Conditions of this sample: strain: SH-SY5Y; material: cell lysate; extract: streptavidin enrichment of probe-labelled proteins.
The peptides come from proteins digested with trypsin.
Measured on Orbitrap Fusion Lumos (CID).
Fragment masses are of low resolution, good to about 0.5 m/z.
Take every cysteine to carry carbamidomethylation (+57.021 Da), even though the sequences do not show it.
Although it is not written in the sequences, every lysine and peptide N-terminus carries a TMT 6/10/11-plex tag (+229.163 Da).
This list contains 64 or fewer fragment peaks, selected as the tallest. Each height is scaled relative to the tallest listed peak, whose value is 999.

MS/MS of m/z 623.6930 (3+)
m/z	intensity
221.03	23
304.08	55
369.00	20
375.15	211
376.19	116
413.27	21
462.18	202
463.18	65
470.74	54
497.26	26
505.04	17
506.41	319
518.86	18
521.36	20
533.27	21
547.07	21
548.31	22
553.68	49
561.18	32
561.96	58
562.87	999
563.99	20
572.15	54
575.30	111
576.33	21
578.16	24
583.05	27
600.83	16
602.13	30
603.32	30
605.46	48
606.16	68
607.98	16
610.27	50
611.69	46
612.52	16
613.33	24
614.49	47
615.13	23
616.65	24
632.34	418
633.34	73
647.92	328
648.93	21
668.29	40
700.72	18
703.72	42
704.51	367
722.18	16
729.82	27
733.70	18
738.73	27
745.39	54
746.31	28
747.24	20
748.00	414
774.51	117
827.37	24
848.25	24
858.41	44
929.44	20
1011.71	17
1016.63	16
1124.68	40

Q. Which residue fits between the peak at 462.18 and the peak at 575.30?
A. The step is 113.12; leucine or isoleucine (L/I) has residue mass 113.08 and matches it.

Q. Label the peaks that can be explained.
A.
m/z 304.08: y2
m/z 375.15: y3
m/z 462.18: y4
m/z 463.18: y4 13C
m/z 470.74: b8^2
m/z 497.26: b9-H2O^2
m/z 506.41: b9^2
m/z 562.87: b10^2
m/z 575.30: y5
m/z 576.33: y5 13C
m/z 613.33: a5
m/z 632.34: y6
m/z 633.34: y6 13C
m/z 647.92: b12^2
m/z 704.51: b13^2
m/z 745.39: y7
m/z 746.31: y7 13C
m/z 748.00: b14^2
m/z 774.51: b15-H2O^2
m/z 827.37: b7
m/z 858.41: y8
m/z 929.44: y9
m/z 1124.68: b10

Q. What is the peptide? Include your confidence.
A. SGLGPADLALLGLSAER, almost certain, 99%

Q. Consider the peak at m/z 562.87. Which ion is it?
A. The annotation at m/z 562.87 is b10^2, which stands for the first 10 residues (SGLGPADLAL), charge 2+.

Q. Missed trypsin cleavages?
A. No, none.

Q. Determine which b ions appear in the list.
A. b7, b8, b9, b10, b12, b13 and b14.